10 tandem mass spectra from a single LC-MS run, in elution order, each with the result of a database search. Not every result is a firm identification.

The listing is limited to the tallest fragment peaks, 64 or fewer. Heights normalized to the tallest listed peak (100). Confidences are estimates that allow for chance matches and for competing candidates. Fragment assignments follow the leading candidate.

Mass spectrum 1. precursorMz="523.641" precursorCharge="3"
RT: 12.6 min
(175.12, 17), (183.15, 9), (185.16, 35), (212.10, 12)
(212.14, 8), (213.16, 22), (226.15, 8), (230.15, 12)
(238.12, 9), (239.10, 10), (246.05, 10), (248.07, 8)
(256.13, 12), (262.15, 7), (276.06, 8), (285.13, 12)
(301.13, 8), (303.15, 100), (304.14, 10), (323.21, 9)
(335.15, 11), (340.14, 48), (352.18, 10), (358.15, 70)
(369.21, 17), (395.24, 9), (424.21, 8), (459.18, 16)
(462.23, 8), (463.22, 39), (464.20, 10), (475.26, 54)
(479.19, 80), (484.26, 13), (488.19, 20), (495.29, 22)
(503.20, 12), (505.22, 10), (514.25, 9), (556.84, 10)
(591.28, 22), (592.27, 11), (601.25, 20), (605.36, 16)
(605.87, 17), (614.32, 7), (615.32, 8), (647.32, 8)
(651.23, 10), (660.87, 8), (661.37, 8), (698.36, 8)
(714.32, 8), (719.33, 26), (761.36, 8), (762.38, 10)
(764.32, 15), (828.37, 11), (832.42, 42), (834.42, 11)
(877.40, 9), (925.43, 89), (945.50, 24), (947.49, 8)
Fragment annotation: 556.84 -> y11²⁺, 605.36 -> y12²⁺ +P, 230.15 -> b2 +TK, 660.87 -> y13-H2O²⁺, 661.37 -> y13-NH3²⁺, 212.14 -> b2-H2O, 605.87 -> y12²⁺ 13C
Hits: {"TKEPPKAADAVTLVK picked at isotope +1": "45%", "PLTGLTRNLSRNAR": "5%"}
More than one sequence is compatible with the scan.

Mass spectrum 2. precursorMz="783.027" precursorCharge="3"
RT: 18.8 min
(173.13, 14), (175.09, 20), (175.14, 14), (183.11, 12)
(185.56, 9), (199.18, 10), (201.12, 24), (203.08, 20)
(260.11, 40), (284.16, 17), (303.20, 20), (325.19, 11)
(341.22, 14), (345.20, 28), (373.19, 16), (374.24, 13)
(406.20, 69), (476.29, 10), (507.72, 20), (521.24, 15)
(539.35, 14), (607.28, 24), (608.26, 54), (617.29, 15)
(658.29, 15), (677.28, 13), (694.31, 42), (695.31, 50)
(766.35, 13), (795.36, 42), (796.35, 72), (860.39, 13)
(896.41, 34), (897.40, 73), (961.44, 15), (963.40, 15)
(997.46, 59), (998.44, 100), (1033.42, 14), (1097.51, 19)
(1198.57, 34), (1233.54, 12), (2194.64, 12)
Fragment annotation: 406.20 -> y4, 521.24 -> y5 +N(+0.98), 608.26 -> y6 +S, 695.31 -> y7 +S, 796.35 -> y8 +T, 897.40 -> y9 +T, 998.44 -> y10 +T, 1097.51 -> y11 +V, 1198.57 -> y12 +T, 203.08 -> b2 +MA, 260.11 -> b3 +G, 373.19 -> b4 +L, 963.40 -> b11, 677.28 -> y7-H2O, 1033.42 -> b12-NH3, 1233.54 -> b14-NH3, 175.09 -> a2, 345.20 -> a4, 173.13 -> int(VT-CO), 183.11 -> int(VT-H2O), 201.12 -> int(VT)
Hits: {"MAGLTSSGGNSSVTVTTTSSN(+0.98)SSGR": "98%"}

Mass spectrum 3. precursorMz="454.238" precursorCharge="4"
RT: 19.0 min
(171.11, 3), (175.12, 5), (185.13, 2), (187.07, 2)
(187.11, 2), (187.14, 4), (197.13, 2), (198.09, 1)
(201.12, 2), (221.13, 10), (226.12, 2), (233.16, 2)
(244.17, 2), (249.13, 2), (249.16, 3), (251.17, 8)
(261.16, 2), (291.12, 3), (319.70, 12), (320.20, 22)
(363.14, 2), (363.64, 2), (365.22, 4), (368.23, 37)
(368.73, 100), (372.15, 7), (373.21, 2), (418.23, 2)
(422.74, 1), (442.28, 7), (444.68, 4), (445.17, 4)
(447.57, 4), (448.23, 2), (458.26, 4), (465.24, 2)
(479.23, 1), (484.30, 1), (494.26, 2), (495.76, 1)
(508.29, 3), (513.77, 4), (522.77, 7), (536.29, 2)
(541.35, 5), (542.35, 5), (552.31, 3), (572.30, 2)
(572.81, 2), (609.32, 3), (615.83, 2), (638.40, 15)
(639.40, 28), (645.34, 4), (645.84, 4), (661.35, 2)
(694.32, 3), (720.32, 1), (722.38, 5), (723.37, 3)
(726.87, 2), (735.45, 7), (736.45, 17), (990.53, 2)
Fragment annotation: 418.23 -> y4, 661.35 -> y6 +N(+0.98)K, 990.53 -> y9 +SNK, 495.76 -> y9²⁺, 552.31 -> y10²⁺ +L, 645.34 -> y12²⁺ +GE, 726.87 -> y13²⁺ +Y, 249.13 -> b2 +TF, 221.13 -> a2, 645.84 -> y12²⁺ 13C
Hits: {"TFLYGELSNKN(+0.98)KVGDK": "70%"}

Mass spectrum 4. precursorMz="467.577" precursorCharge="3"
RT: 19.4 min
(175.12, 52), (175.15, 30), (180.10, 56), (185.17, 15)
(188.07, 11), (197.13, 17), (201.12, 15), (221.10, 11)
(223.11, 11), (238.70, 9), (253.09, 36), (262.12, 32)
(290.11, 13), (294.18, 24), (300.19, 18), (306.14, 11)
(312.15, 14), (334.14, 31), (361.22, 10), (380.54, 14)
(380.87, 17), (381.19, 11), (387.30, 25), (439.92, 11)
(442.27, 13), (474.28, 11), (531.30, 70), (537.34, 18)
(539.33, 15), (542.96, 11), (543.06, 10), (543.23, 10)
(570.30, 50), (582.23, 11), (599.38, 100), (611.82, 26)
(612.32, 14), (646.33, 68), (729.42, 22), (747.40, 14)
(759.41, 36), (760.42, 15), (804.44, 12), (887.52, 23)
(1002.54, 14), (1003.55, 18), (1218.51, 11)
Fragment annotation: 175.12 -> y1 +R, 474.28 -> y3 +WL, 531.30 -> y4 +G, 646.33 -> y5 +D, 759.41 -> y6 +L, 1002.54 -> y8 +DK, 570.30 -> y9²⁺ +H, 197.13 -> b2-CH4SO, 312.15 -> b5-H2O²⁺, 1003.55 -> y8 13C
Hits: {"LM(+15.99)HDKLDGWLR picked at isotope +1": "99%"}

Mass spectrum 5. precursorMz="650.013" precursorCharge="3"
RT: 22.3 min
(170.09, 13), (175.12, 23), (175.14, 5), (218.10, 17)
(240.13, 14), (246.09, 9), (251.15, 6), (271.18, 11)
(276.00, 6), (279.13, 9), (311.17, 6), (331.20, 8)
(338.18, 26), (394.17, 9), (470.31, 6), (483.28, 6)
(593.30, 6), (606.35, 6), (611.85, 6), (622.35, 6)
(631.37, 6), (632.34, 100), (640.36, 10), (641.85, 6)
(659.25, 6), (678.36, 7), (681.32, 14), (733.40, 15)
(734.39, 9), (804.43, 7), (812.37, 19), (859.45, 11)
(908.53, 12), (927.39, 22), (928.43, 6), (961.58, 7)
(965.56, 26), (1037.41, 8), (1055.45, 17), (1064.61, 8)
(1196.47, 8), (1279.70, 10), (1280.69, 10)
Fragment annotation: 331.20 -> y3 +PSK, 908.53 -> y8, 965.56 -> y9 +G, 483.28 -> y9²⁺, 1064.61 -> y10 +V, 611.85 -> y12²⁺ +SA, 1279.70 -> y13 +G, 640.36 -> y13²⁺, 733.40 -> y14²⁺ +W, 804.43 -> y16²⁺ +AA, 812.37 -> b9, 394.17 -> b5-NH3, 240.13 -> int(PAA)
Hits: {"GNPAAAWGSAVGPVRPQPSK picked at isotope +1": "90%"}

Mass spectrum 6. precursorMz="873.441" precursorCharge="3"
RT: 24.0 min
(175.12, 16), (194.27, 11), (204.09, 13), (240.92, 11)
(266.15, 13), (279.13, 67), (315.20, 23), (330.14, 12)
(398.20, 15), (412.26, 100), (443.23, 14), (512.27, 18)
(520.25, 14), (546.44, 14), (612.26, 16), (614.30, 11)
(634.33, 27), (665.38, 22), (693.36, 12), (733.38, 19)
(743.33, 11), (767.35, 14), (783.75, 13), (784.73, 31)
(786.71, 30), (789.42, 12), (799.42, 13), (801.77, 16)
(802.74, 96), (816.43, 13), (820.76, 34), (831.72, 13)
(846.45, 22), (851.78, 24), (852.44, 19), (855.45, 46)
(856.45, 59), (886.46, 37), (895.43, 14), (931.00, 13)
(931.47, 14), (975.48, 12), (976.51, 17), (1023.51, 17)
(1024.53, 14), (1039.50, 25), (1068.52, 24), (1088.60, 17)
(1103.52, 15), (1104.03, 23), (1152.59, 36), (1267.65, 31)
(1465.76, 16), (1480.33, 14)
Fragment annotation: 315.20 -> y3 +PAK, 412.26 -> y4 +P, 799.42 -> y8, 886.46 -> y9 +S, 1023.51 -> y10 +H, 512.27 -> y10²⁺, 1267.65 -> y12 +PF, 634.33 -> y12²⁺, 1465.76 -> y14 +PT, 733.38 -> y14²⁺, 443.23 -> b5, 693.36 -> b7 +LH, 1039.50 -> b10 +M(+15.99)AQ, 520.25 -> b10²⁺, 1152.59 -> b11 +L, 1103.52 -> b21²⁺, 851.78 -> precursor-CH4SO³⁺, 266.15 -> int(APP), 330.14 -> int(GSNA), 1104.03 -> b21²⁺ 13C
Hits: {"IGSNALHM(+15.99)AQLPTPFHSTSQAPPAK picked at isotope +1": "90%"}

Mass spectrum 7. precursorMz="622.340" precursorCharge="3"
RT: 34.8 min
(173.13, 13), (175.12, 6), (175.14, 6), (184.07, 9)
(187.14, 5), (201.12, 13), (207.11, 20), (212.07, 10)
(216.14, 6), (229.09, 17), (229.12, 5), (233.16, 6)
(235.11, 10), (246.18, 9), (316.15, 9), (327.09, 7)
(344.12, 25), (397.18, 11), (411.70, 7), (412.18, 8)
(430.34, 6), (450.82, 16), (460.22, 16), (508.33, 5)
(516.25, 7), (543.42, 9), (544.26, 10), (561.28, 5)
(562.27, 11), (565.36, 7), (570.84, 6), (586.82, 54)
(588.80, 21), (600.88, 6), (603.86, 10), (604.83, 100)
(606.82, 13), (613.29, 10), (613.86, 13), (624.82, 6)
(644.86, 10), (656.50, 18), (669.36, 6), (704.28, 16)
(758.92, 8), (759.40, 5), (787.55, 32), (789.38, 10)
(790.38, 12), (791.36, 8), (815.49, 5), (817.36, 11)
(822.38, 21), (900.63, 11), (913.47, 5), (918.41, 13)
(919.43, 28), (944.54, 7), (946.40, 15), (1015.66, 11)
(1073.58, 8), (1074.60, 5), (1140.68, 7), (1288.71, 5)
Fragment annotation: 246.18 -> y2 +VK, 944.54 -> y8, 1073.58 -> y9 +E, 1288.71 -> y11 +SK, 644.86 -> y11²⁺, 758.92 -> y13²⁺ +DI, 235.11 -> b2 +FS, 516.25 -> b9-H2O²⁺, 207.11 -> a2
Hits: {"FSLDISKEESQQLIVK picked at isotope +1": "90%"}

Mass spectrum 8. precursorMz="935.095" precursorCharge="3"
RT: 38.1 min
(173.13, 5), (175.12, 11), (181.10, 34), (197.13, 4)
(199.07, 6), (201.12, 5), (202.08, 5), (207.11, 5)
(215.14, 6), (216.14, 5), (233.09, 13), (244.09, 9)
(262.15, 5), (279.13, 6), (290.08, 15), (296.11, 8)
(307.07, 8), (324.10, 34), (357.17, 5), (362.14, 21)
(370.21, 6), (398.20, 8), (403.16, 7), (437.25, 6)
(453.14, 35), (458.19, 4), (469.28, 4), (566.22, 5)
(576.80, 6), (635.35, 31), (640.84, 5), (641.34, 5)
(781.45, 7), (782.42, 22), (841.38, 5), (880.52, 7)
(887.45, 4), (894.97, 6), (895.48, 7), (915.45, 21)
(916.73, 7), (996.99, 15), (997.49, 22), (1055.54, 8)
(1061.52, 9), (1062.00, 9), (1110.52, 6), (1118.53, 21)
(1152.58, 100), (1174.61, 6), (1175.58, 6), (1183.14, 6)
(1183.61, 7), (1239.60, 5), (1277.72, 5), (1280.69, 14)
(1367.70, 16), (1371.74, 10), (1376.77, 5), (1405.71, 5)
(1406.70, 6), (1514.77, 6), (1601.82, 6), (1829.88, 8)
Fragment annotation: 175.12 -> y1 +R, 635.35 -> y5, 782.42 -> y6 +F, 1055.54 -> y8 +C(+57.02)I, 1152.58 -> y9 +P, 576.80 -> y9²⁺, 1280.69 -> y10 +K, 640.84 -> y10²⁺, 1367.70 -> y11 +S, 1514.77 -> y12 +F, 1601.82 -> y13 +S, 1829.88 -> y16 +GGN, 915.45 -> y16²⁺, 996.99 -> y17²⁺ +Y, 1061.52 -> y18²⁺ +E, 1118.53 -> y19²⁺ +N, 1239.60 -> y21²⁺ +EI, 324.10 -> b2 +YC(+57.02), 453.14 -> b3 +E, 566.22 -> b4 +I, 296.11 -> a2, 173.13 -> int(SI-CO), 201.12 -> int(SI), 202.08 -> int(NS), 216.14 -> int(SK), 244.09 -> int(NE), 290.08 -> int(C(+57.02)E), 403.16 -> int(C(+57.02)EI), 641.34 -> y10²⁺ 13C, 997.49 -> y17²⁺ 13C
Hits: {"YC(+57.02)EINEYGGNSFSKPC(+57.02)IFPSIYR picked at isotope +2": "99%"}

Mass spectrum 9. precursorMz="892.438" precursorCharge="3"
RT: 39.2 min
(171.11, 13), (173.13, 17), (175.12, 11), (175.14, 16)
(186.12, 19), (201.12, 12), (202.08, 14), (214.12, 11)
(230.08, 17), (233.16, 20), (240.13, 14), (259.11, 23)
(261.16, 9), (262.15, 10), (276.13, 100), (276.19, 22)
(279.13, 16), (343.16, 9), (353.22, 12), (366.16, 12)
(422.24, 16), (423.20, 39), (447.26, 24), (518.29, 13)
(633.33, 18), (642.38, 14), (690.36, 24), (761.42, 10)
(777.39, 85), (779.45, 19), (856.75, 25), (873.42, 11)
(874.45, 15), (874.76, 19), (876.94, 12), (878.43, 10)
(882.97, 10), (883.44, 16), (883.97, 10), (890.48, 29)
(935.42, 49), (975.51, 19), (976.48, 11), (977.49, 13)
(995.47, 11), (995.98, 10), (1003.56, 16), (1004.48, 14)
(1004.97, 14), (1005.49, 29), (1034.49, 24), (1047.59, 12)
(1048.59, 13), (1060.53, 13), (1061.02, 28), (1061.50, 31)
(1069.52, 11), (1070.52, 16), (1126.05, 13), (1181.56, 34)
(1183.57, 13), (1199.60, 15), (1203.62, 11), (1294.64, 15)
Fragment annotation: 518.29 -> y5, 633.33 -> y6 +D, 935.42 -> y9 +GNM, 1034.49 -> y10 +V, 1181.56 -> y11 +F, 1294.64 -> y12 +I, 876.94 -> y17²⁺, 1005.49 -> y20²⁺ +GAE, 1069.52 -> y21²⁺ +Q, 1126.05 -> y22²⁺ +I, 1199.60 -> y23²⁺ +F, 276.13 -> b2 +FQ, 423.20 -> b3 +F, 1060.53 -> y21-H2O²⁺, 1061.02 -> y21-NH3²⁺, 259.11 -> b2-NH3, 1061.50 -> b10-H2O
Hits: {"FQFIQGAEGTGDKIFVGNMDNSGLK picked at isotope +2": "90%"}

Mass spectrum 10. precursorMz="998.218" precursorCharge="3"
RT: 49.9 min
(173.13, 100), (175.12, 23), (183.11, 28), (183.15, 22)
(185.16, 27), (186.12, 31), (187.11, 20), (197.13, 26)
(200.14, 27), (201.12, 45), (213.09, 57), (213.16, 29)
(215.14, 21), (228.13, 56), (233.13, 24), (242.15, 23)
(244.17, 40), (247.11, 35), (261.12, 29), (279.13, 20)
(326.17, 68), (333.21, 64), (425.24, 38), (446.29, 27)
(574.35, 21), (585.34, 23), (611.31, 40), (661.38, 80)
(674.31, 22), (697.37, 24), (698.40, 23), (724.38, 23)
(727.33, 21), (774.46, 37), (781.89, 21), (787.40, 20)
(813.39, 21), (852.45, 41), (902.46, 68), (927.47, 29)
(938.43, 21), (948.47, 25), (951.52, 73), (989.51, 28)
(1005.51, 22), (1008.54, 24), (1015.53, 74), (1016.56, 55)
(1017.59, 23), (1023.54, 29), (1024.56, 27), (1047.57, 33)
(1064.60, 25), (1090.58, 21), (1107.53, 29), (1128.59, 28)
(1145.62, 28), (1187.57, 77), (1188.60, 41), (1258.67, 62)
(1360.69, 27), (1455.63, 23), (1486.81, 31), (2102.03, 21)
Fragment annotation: 333.21 -> y3 +SVK, 446.29 -> y4 +I, 574.35 -> y5 +Q, 661.38 -> y6 +S, 774.46 -> y7 +I, 1016.56 -> y9 +NQ, 1258.67 -> y11 +NQ, 201.12 -> b2 +SI, 215.14 -> y4-NH3²⁺, 183.11 -> b2-H2O, 173.13 -> a2, 326.17 -> int(IPD)
Hits: {"SIPDIVGELQVIELNLNQNQISQISVK picked at isotope +1": "85%"}

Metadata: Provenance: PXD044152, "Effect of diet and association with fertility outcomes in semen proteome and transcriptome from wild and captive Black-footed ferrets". The origin of the sample is Mustela nigripes. Conditions of this sample: material: semen (pooled by diet group); method: C18 nanoLC 60 min, Orbitrap Exploris 480, data-dependent acquisition. Peptides were produced with trypsin as the protease.